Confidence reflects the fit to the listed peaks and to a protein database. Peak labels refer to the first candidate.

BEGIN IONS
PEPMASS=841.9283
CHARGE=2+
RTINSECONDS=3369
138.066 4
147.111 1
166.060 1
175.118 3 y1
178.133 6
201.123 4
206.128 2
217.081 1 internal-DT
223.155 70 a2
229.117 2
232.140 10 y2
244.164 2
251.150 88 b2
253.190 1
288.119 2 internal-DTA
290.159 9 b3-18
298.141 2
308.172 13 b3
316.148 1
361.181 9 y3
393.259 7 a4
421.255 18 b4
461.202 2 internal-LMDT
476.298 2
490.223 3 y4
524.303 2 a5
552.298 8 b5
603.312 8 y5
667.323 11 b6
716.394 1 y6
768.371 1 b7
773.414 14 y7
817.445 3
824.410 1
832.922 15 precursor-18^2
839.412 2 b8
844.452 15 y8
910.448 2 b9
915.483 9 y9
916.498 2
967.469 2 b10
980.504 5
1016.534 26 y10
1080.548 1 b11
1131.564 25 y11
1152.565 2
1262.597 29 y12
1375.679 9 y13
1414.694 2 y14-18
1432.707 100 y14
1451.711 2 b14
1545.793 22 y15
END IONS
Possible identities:
1. HLGLMDTAAGILEEGR | almost certain, 99%
Elemental formula: C71H119N21O24S; Theoretical neutral mass: 1681.8458 Da; Mass error: -2.2 ppm; Bonds covered: 15 of 15; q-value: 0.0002

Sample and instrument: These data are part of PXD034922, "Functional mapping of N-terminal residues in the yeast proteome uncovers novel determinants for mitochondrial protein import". The sample originates from Saccharomyces cerevisiae. Experimental condition: strain: BY4741; material: cells; genotype: ARD1-protein A tagged; treatment: bait Ard1p (NatA); extract: IgG affinity purification of translating ribosomes (sel-TRAP). Peptides were generated by digestion with trypsin. Peptides were fragmented with HCD and the spectra were recorded on Q Exactive.